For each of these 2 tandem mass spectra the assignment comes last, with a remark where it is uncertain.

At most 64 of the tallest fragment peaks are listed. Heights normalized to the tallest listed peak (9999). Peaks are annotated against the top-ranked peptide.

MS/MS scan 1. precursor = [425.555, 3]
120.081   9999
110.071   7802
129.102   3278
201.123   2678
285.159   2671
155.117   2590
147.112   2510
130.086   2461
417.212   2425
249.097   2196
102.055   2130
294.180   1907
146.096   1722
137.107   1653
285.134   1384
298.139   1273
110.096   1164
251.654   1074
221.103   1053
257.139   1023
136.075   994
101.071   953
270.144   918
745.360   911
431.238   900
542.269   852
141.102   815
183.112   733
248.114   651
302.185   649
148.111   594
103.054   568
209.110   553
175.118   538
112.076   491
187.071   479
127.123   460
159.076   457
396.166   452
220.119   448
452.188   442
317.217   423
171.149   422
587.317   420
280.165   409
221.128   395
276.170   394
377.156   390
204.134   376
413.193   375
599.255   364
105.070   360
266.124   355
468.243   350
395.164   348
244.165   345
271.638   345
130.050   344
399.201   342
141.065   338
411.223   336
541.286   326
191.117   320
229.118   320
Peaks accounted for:
| m/z | ion |
|---|---|
| 147.11 | y1 |
| 204.13 | y2 |
| 317.22 | y3 |
| 587.32 | y10++ |
| 129.10 | y1-H2O |
| 130.09 | y1-NH3 |
| 599.26 | b5-NH3 |
Best hit: TM[+15.9949]RNPDINLGK (25%); ILDDKC[+57.0215]VQQR (15%)

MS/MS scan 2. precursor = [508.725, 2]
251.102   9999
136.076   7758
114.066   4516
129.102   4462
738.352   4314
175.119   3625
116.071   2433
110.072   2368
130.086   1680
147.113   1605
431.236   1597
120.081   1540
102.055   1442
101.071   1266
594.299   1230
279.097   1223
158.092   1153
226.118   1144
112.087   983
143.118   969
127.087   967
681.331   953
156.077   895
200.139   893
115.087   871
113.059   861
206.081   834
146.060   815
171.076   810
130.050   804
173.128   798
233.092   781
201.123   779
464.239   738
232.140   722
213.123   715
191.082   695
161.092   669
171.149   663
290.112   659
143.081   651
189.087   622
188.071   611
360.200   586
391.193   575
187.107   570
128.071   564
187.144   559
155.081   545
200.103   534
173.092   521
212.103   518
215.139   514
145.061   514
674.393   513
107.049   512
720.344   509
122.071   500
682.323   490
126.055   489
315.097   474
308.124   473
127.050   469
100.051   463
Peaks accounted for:
| m/z | ion |
|---|---|
| 175.12 | y1 |
| 232.14 | y2 |
| 360.20 | y3 |
| 431.24 | y4 |
| 594.30 | y5 |
| 681.33 | y6 |
| 738.35 | y7 |
| 279.10 | b2 |
| 158.09 | y1-NH3 |
| 720.34 | y7-H2O |
| 251.10 | a2 |
| 308.12 | a3 |
| 127.05 | internal-GS-H2O |
| 145.06 | internal-GS |
| 200.10 | internal-AQ |
| 101.07 | Q immonium |
| 112.09 | R-NH3 immonium |
| 136.08 | Y immonium |
Best hit: DYGSYAQGR (98%)
Elemental formula: C43H61N13O16
Explained intensity: 45%
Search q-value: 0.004
Residues the ladder does not order: D1-Y2

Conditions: Enzymatic digestion was performed using trypsin.